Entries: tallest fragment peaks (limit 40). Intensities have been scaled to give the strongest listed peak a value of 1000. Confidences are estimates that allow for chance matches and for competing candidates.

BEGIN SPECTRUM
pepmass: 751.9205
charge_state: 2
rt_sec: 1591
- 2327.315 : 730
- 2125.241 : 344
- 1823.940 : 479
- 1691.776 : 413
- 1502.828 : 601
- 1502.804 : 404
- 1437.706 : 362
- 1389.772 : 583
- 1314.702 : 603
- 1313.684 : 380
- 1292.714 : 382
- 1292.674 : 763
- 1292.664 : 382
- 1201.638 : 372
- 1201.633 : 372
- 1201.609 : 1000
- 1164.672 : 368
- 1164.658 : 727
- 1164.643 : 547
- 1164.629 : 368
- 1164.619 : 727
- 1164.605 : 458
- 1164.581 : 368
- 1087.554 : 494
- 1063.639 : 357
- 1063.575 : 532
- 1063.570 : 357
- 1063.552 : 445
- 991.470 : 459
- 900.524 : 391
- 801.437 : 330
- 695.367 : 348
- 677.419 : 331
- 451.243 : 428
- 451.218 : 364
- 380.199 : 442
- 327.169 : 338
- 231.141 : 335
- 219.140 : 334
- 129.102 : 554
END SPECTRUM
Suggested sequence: LPQTYVVREDLVA [confident]
Chemical formula: C68H111N17O21
Calculated mass: 1501.8140 Da
Precursor mass error: +8.2 ppm
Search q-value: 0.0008
Residues whose order the peaks leave open: R8-D10, V12-A13
What each peak is: 900.524: y8, 1063.575: y9, 1164.629: y10, 1292.674: y11, 1389.772: y12, 695.367: y12(2+), 801.437: b7, 1201.633: b10, 1314.702: b11, 1502.828: precursor, 327.169: internal PQT

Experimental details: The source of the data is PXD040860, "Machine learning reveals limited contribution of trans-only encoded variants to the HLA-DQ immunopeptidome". In terms of species, the sample is from Homo sapiens. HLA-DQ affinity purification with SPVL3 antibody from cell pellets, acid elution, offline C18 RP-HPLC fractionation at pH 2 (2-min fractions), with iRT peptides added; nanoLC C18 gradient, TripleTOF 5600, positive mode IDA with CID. Conditions of this sample: run type: fraction series; strain: IHW09100; material: HLA-homozygous B lymphoblastoid cells; medium: RPMI with 15% fetal bovine serum and sodium pyruvate; extract: HLA-DQ-bound peptides (SPVL3 antibody affinity eluate); fraction: RP-HPLC fraction 21. Which protease was used? None; the peptides were measured undigested. Data acquired on TripleTOF 5600.